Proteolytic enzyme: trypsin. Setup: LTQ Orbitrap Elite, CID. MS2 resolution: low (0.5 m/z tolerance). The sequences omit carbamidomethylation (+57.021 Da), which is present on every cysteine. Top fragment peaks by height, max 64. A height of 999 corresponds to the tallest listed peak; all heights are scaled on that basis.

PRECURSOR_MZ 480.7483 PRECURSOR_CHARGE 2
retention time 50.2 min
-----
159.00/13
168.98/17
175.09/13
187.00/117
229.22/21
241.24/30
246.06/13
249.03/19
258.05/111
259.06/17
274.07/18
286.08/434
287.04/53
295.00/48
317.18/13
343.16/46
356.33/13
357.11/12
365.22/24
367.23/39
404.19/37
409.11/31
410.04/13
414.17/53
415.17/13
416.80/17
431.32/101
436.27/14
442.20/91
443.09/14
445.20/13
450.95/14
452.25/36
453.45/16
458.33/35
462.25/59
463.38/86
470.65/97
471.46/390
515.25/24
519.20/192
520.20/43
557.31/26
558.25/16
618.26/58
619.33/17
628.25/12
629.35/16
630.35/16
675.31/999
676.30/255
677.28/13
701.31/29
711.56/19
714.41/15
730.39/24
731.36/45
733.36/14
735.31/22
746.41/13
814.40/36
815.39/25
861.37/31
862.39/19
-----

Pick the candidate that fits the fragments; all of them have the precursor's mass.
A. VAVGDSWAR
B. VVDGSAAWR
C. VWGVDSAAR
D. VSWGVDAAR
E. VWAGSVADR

Option C.

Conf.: 99%
Fragment assignments: 258.05 [a2], 286.08 [b2], 343.16 [b3], 404.19 [y4], 414.17 [a4], 431.32 [y8²⁺], 442.20 [b4], 443.09 [b4 M+1], 471.46 [p-H2O²⁺], 519.20 [y5], 520.20 [y5 M+1], 557.31 [b5], 618.26 [y6], 619.33 [y6 M+1], 675.31 [y7], 676.30 [y7 M+1], 861.37 [y8], 862.39 [y8 M+1]